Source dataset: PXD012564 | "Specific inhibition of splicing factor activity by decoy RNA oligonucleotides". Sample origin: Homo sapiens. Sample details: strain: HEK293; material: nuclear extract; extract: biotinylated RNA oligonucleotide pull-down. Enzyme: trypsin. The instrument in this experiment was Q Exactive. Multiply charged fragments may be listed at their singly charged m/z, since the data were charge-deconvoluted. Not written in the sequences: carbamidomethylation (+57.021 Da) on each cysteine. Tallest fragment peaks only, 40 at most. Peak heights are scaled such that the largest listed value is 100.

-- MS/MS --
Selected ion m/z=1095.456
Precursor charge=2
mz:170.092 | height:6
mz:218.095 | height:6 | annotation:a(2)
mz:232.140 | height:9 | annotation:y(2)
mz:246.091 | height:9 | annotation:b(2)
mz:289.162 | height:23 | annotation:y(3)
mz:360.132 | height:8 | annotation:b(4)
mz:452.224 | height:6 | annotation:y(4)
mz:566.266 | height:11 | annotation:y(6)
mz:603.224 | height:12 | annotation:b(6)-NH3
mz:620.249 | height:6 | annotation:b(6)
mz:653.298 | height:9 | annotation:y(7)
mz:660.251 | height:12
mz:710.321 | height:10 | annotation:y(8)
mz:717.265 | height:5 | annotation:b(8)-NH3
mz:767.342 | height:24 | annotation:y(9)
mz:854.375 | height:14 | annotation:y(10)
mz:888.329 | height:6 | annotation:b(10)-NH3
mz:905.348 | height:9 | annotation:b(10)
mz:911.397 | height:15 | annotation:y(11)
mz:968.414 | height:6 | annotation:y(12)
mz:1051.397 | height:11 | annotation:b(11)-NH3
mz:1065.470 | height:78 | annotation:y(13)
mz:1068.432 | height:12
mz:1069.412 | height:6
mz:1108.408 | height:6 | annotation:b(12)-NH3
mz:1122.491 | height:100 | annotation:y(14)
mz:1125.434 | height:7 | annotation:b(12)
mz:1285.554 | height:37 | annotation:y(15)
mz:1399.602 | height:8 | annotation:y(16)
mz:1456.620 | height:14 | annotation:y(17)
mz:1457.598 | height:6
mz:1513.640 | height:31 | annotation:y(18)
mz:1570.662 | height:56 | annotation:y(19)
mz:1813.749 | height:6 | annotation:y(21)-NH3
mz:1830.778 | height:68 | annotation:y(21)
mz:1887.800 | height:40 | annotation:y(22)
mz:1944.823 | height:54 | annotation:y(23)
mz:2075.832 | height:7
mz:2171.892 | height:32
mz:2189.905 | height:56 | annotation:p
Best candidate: NMGGPYGGGNYGPGGSGGSGGYGGR, 0.99
PTMs: none
Formula: C90H128N30O33S
Monoisotopic mass: 2188.8981 Da
Matched intensity: 90%
Cleavages seen: 20 of 24
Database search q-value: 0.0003
Protein match: Heterogeneous nuclear ribonucleoproteins A2/B1 (HNRNPA2B1, P22626)
Protein positions: 326-350